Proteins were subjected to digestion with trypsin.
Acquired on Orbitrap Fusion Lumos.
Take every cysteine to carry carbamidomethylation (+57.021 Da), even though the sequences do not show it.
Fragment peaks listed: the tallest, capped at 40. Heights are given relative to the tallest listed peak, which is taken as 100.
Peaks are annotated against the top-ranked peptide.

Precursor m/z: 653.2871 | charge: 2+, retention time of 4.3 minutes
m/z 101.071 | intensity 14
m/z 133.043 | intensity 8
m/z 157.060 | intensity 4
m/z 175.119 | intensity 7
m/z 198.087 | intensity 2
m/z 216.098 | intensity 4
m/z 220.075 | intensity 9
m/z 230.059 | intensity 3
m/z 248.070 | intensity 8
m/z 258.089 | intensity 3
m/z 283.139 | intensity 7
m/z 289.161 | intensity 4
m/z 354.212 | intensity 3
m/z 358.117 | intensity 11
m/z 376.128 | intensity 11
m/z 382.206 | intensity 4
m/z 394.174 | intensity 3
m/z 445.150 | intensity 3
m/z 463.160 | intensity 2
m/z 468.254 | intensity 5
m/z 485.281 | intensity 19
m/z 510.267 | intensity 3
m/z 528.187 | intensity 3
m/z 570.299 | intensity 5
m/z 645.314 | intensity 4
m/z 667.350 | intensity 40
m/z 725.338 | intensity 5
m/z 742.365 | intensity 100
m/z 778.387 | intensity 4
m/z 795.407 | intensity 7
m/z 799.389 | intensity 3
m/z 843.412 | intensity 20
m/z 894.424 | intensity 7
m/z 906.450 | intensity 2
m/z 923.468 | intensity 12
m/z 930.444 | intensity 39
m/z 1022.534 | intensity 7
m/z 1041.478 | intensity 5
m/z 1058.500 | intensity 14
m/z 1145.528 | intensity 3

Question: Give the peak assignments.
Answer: 175.119 (y1 +R); 289.161 (y2 +N); 485.281 (y4 +PV); 645.314 (y5 +C); 742.365 (y6 +P); 843.412 (y7 +T); 930.444 (y8 +S); 1058.500 (y9 +Q); 1145.528 (y10 +S); 248.070 (b2 +CS); 376.128 (b3 +Q); 463.160 (b4 +S); 468.254 (y4-NH3); 725.338 (y6-NH3); 1041.478 (y9-NH3); 230.059 (b2-H2O); 358.117 (b3-H2O); 445.150 (b4-H2O); 133.043 (a1); 220.075 (a2); 198.087 (int SQ-H2O); 216.098 (int SQ); 258.089 (int PC); 101.071 (imm(Q))

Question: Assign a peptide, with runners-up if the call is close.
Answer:
#1 CSQSTPCPVNR 99%

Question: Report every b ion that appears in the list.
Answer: b2, b3 and b4.

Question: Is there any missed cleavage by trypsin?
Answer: It has none.